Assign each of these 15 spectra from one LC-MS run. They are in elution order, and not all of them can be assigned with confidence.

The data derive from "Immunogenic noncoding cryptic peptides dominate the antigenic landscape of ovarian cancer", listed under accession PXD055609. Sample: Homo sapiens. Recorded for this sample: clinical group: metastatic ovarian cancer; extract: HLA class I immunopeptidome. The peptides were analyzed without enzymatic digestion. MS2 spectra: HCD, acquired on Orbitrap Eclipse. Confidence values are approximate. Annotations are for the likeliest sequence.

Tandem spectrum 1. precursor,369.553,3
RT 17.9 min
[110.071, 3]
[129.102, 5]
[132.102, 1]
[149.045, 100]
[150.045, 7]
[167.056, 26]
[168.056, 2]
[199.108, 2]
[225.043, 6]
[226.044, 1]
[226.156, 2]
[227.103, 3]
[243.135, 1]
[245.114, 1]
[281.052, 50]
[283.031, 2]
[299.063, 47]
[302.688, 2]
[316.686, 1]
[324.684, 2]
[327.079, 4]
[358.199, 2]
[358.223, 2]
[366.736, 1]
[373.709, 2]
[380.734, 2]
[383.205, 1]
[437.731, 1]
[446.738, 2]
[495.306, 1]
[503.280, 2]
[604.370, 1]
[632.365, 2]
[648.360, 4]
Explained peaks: 132.10 is y1, 226.16 is b2, 380.73 is b6++, 110.07 is immonium H
Best hit: KPRQLHNTL
Match confidence: 0.90
Formula: C48H83N17O13
Theoretical neutral mass: 1105.6356 Da
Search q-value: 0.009
Order not shown by the fragments: K1-P2, R3-H6, N7-T8

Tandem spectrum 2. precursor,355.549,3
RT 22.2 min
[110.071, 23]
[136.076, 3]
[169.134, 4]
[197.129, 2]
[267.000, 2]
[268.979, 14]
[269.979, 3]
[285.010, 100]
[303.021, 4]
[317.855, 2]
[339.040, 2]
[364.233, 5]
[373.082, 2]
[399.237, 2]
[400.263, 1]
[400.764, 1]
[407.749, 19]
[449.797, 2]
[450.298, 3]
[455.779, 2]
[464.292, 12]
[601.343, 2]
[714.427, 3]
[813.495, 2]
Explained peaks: 464.29 is y8++, 601.34 is y5-NH3, 714.43 is y6-NH3, 813.50 is y7-NH3, 455.78 is y8-NH3++, 110.07 is immonium H
Best hit: HPVIRRSSL
Match confidence: 0.60

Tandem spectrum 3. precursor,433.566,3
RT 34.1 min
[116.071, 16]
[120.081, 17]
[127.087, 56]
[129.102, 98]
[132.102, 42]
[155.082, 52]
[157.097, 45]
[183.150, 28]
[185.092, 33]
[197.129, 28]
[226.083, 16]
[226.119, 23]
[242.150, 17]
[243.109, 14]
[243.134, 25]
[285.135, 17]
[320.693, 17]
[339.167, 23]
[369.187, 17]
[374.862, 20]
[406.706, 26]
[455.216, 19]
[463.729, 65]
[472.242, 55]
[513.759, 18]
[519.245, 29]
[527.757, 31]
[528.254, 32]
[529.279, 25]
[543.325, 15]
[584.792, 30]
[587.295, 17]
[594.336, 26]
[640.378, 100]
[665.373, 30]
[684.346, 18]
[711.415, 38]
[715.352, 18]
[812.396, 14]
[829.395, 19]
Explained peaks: 132.10 is y1, 185.09 is b2, 684.35 is b6, 406.71 is b7++, 463.73 is b8++, 527.76 is b9++, 529.28 is b5-H2O, 455.22 is b8-NH3++, 519.25 is b9-NH3++, 157.10 is a2, 120.08 is immonium F, 528.25 is b9++ isotope
Best hit: PSSKFHQNQLL
Match confidence: 0.99
Formula: C58H91N17O17
Theoretical neutral mass: 1297.6779 Da
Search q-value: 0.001
Order not shown by the fragments: P1-S2, S3-H6

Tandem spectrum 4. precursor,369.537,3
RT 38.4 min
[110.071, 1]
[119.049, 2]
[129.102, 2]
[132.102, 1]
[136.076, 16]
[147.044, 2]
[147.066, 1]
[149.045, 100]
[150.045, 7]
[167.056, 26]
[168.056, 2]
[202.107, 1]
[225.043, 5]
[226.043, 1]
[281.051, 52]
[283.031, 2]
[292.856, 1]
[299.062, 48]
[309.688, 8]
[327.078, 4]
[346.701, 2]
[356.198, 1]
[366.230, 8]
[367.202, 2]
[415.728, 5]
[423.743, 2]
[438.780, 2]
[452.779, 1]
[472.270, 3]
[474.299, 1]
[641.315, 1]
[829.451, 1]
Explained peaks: 132.10 is y1, 366.23 is y6++, 423.74 is y7++, 472.27 is y8++, 829.45 is y7-NH3, 136.08 is immonium Y
Best hit: YPDSRISRL
Match confidence: 0.90
Formula: C48H79N15O15
Theoretical neutral mass: 1105.5880 Da
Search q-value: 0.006
Order not shown by the fragments: S4-R8

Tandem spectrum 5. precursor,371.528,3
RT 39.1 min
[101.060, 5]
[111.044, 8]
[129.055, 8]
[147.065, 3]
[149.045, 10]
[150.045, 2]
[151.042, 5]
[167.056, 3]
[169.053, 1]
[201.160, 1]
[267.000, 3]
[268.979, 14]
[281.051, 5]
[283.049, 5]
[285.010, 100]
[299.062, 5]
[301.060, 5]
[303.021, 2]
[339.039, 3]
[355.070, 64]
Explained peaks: no assignments
Best hit: MPQPPHGHVL
Match confidence: 0.60

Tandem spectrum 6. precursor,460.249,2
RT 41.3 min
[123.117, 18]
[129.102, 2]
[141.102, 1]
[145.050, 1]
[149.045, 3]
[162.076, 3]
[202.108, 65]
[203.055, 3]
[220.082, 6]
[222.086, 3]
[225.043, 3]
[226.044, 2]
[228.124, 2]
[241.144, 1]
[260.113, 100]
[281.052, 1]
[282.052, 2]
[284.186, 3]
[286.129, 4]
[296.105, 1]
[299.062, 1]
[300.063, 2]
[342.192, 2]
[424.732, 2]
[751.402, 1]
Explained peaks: 751.40 is y7, 424.73 is y8++, 141.10 is a2
Best hit: APSSMKSVL
Match confidence: 0.90
Formula: C39H70N10O13S
Theoretical neutral mass: 918.4845 Da
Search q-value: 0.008
Order not shown by the fragments: S3-L9

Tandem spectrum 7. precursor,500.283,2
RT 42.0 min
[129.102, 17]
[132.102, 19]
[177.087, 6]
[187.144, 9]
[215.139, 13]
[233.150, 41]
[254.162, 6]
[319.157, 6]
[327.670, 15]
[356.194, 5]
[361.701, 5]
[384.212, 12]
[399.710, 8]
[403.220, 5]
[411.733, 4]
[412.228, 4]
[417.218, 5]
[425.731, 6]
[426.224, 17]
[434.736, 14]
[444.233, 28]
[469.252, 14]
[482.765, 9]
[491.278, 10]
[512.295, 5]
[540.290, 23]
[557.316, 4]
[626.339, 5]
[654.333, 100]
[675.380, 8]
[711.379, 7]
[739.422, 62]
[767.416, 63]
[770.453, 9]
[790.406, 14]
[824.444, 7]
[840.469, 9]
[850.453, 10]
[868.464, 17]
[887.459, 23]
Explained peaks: 132.10 is y1, 233.15 is y2, 254.16 is b2, 469.25 is b4, 540.29 is b5, 654.33 is b6, 327.67 is b6++, 767.42 is b7, 384.21 is b7++, 868.46 is b8, 434.74 is b8++, 215.14 is y2-H2O, 319.16 is b6-NH3++, 850.45 is b8-H2O, 425.73 is b8-H2O++, 426.22 is b8-NH3++, 512.30 is a5, 626.34 is a6, 739.42 is a7, 840.47 is a8, 491.28 is parent-H2O++
Best hit: RPTNANLTL
Match confidence: 0.99
Formula: C42H74N14O14
Theoretical neutral mass: 998.5509 Da
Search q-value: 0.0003
Order not shown by the fragments: R1-P2, T3-N4

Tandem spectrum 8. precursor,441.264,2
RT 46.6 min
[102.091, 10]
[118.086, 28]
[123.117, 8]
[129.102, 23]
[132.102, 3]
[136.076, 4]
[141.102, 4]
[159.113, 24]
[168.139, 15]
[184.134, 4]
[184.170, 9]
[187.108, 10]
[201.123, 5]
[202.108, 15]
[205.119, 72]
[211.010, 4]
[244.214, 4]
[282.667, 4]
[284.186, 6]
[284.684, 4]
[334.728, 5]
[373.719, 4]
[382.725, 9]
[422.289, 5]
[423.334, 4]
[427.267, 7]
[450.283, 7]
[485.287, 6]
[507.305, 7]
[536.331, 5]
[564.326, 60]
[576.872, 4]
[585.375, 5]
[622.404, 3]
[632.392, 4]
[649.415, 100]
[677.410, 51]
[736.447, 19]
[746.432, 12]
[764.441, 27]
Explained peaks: 118.09 is y1, 205.12 is y2, 450.28 is b4, 507.31 is b5, 564.33 is b6, 282.67 is b6++, 677.41 is b7, 764.44 is b8, 382.73 is b8++, 187.11 is y2-H2O, 746.43 is b8-H2O, 373.72 is b8-H2O++, 422.29 is a4, 536.33 is a6, 649.42 is a7, 736.45 is a8, 201.12 is internal-IS
Best hit: RPPVGGISV
Match confidence: 0.99
Formula: C39H68N12O11
Theoretical neutral mass: 880.5131 Da
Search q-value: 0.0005
Order not shown by the fragments: R1-V4

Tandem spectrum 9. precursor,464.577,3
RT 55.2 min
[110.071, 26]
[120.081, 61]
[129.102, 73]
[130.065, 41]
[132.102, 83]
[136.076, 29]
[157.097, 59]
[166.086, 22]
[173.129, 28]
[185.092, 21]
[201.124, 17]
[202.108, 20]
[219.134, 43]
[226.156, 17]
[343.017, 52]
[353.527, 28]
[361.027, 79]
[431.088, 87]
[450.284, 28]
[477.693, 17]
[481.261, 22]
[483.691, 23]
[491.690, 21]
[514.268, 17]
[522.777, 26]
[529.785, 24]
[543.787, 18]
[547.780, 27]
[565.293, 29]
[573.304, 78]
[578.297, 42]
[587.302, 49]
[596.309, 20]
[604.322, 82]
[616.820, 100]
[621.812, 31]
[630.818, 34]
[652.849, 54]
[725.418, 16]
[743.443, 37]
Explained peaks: 132.10 is y1, 219.13 is y2, 604.32 is y9++, 652.85 is y10++, 185.09 is b2, 587.30 is b9++, 630.82 is b10++, 201.12 is y2-H2O, 578.30 is b9-H2O++, 621.81 is b10-H2O++, 157.10 is a2, 120.08 is immonium F
Best hit: SPFNRRQWTSL
Match confidence: 0.90
Formula: C62H94N20O17
Theoretical neutral mass: 1390.7106 Da
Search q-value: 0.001
Order not shown by the fragments: F3-T9

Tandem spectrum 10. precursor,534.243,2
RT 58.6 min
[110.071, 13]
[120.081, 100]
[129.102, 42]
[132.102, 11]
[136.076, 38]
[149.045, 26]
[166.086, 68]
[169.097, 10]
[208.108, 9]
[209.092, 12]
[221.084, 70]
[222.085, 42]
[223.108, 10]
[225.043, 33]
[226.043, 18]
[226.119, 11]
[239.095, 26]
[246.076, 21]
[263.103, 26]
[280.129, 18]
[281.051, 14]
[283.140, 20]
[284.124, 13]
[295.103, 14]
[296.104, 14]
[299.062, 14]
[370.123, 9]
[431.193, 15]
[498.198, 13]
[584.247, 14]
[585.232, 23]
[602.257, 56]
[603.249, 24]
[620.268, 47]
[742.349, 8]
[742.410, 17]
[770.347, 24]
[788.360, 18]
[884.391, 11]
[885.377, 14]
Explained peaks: 166.09 is y1, 280.13 is y2, 226.12 is b2, 620.27 is b6, 788.36 is b8, 263.10 is y2-NH3, 431.19 is y4-NH3, 208.11 is b2-H2O, 209.09 is b2-NH3, 602.26 is b6-H2O, 770.35 is b8-H2O, 884.39 is b9-H2O, 885.38 is b9-NH3, 169.10 is internal-PA, 283.14 is internal-PAN, 120.08 is immonium F, 136.08 is immonium Y
Best hit: QPYSGSPANF
Match confidence: 0.90
Formula: C48H66N12O16
Theoretical neutral mass: 1066.4720 Da
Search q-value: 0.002
Order not shown by the fragments: Q1-P2, Y3-S6, P7-A8

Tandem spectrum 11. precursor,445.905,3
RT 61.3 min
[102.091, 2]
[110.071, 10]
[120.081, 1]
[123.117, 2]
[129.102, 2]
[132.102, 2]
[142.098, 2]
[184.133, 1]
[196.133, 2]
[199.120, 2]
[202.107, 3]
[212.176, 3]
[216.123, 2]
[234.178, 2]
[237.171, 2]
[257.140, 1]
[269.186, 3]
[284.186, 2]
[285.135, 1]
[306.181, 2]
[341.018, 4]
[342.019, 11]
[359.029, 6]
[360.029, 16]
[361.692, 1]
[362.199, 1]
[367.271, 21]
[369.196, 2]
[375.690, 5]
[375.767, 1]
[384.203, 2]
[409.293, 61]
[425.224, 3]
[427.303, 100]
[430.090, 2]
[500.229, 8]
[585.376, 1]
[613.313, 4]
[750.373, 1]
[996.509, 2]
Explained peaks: 132.10 is y1, 362.20 is y6++, 500.23 is b4, 613.31 is b5, 750.37 is b6, 375.69 is b6++, 425.22 is b7++, 996.51 is b8, 110.07 is immonium H, 120.08 is immonium F
Best hit: RPMDLHVFHAL
Match confidence: 0.90
Formula: C61H94N18O14S
Theoretical neutral mass: 1334.6918 Da
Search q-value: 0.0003
Order not shown by the fragments: R1-D4, H9-A10

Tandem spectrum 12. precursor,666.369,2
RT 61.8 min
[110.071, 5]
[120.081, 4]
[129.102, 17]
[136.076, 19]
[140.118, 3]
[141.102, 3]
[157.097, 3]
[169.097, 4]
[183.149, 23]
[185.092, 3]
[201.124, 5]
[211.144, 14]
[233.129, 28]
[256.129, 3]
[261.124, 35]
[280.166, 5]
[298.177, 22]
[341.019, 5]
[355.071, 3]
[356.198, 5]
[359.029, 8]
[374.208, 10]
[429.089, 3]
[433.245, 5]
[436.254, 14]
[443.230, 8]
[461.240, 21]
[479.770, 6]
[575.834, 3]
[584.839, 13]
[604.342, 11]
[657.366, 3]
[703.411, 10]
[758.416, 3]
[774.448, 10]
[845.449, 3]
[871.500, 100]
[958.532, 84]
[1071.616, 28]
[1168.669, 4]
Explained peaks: 604.34 is y5, 703.41 is y6, 774.45 is y7, 871.50 is y8, 436.25 is y8++, 958.53 is y9, 479.77 is y9++, 1071.62 is y10, 1168.67 is y11, 584.84 is y11++, 261.12 is b2, 374.21 is b3, 461.24 is b4, 575.83 is y11-H2O++, 356.20 is b3-H2O, 443.23 is b4-H2O, 233.13 is a2, 433.25 is a4, 657.37 is parent-H2O++, 141.10 is internal-PA-CO, 157.10 is internal-SP-CO, 169.10 is internal-PA, 183.15 is internal-PI-CO, 185.09 is internal-SP, 201.12 is internal-IS, 211.14 is internal-PI, 256.13 is internal-SPA, 280.17 is internal-PIS-H2O, 298.18 is internal-PIS, 136.08 is immonium Y
Best hit: YPISPAVSRTQL
Match confidence: 0.99
Formula: C60H98N16O18
Theoretical neutral mass: 1330.7245 Da
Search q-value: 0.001
Order not shown by the fragments: S8-L12

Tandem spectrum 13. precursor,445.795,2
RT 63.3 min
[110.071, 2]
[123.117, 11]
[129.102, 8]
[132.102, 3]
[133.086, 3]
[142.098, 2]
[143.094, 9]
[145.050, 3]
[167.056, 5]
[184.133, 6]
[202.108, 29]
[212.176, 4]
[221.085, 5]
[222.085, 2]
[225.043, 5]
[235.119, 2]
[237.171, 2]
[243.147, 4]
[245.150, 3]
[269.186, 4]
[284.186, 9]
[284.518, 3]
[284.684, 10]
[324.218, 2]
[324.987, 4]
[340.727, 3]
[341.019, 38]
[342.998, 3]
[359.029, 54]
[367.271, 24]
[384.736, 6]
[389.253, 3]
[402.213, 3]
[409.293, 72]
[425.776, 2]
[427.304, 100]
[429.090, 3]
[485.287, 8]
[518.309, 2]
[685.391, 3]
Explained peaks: 132.10 is y1, 340.73 is y6++, 389.25 is y7++, 518.31 is b5, 110.07 is immonium H
Best hit: LPHLGLKL
Match confidence: 0.45
Could also be: PLIGHLKL, probability 0.20; PILHGKIL, probability 0.15

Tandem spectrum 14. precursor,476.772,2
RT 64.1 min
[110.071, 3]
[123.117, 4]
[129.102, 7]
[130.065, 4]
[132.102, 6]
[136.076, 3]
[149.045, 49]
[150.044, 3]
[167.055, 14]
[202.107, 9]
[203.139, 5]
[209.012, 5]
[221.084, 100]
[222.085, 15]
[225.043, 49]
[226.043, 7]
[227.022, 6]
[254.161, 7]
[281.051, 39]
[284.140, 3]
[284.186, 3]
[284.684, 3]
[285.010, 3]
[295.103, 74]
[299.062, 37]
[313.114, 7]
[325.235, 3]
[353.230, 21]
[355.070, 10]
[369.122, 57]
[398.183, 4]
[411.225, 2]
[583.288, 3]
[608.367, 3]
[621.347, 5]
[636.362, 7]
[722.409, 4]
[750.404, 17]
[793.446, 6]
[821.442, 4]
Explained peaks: 132.10 is y1, 203.14 is y2, 254.16 is b2, 353.23 is b3, 636.36 is b5, 750.40 is b6, 821.44 is b7, 411.23 is b7++, 583.29 is y5-NH3, 325.24 is a3, 608.37 is a5, 722.41 is a6, 793.45 is a7
Best hit: RPVPWNAL
Match confidence: 0.90
Formula: C45H69N13O10
Theoretical neutral mass: 951.5290 Da
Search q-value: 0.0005
Order not shown by the fragments: R1-P2, P4-W5

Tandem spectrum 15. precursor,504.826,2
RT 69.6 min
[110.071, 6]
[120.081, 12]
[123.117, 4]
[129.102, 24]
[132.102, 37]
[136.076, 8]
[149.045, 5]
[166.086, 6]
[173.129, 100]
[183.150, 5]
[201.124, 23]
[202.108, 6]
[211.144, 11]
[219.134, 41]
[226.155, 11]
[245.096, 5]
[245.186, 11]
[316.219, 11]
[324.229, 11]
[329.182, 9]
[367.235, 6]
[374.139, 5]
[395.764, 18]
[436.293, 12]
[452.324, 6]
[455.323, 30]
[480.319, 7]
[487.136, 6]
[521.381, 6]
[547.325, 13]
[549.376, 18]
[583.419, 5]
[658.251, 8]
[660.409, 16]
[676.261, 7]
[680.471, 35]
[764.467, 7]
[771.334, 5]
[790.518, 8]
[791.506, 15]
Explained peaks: 132.10 is y1, 245.19 is y2, 455.32 is y4, 583.42 is y5, 680.47 is y6, 201.12 is b2, 329.18 is b3, 764.47 is b7, 791.51 is y7-NH3, 173.13 is a2, 183.15 is internal-PL-CO, 211.14 is internal-PL, 226.16 is internal-PK, 324.23 is internal-PLL, 436.29 is internal-PKPL, 452.32 is internal-KPLL, 549.38 is internal-PKPLL
Best hit: SIQPKPLLL
Match confidence: 0.99
Formula: C48H85N11O12
Theoretical neutral mass: 1007.6379 Da
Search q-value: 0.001
Order not shown by the fragments: S1-I2, P6-L7